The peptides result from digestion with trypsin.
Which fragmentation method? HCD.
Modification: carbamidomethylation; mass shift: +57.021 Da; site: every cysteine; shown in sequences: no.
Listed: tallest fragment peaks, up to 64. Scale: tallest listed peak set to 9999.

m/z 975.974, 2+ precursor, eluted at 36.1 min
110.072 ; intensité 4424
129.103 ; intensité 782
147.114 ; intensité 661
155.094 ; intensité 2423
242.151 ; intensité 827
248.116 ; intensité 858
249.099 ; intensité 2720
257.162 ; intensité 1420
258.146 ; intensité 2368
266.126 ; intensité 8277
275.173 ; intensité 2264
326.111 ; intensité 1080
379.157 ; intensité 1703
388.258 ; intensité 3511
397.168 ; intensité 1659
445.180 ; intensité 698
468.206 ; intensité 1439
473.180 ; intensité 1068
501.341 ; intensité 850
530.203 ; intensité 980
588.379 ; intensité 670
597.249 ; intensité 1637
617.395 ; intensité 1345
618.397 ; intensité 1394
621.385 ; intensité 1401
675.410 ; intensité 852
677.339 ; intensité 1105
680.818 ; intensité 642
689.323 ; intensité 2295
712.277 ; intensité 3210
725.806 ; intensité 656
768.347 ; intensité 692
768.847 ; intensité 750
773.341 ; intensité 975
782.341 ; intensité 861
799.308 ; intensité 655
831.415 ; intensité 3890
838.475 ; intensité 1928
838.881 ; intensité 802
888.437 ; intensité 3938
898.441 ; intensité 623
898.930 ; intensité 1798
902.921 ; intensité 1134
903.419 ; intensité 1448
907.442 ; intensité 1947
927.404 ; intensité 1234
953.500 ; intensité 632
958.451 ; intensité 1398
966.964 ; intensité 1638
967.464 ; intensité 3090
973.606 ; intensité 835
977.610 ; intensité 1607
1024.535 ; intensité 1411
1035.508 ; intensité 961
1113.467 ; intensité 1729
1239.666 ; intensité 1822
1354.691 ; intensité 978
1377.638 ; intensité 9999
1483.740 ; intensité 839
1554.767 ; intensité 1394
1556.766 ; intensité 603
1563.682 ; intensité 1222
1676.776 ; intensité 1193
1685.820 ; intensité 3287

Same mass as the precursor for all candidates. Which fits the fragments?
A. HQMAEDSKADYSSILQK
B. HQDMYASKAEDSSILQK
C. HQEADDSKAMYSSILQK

A; HQMAEDSKADYSSILQK.

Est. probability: 99%
Ions assigned: 266.126 [b2+] | 110.072 [imm(H)] | 388.258 [y3+] | 1685.820 [y15+] | 712.277 [b6+] | 967.464 [prec-NH3++] | 249.099 [b2-NH3+] | 258.146 [y2-NH3+] | 275.173 [y2+] | 907.442 [y16++] | 838.475 [y7+] | 1239.666 [y11+] | 898.930 [y16-NH3++] | 1113.467 [b10+] | 379.157 [b3-H2O+] | 397.168 [b3+] | 966.964 [prec-H2O++] | 597.249 [b5+] | 903.419 [b16++ isotope] | 468.206 [b4+] | 257.162 [y2-H2O+] | 1024.535 [y9+] | 1554.767 [y14+] | 927.404 [b8+] | 1563.682 [b14+] | 1676.776 [b15+] | 902.921 [b16++] | 1354.691 [y12+] | 773.341 [b14-H2O++] | 782.341 [b14++] | 248.116 [b2-H2O+] | 675.410 [y6+] | 501.341 [y4+] | 1483.740 [y13+] | 242.151 [internal-LQ] | 838.881 [b15++] | 129.103 [y1-H2O+] | 588.379 [y5+] | 147.114 [y1+] | 725.806 [b13++] | 799.308 [b7+] | 953.500 [y8+] | 898.441 [y16-H2O++]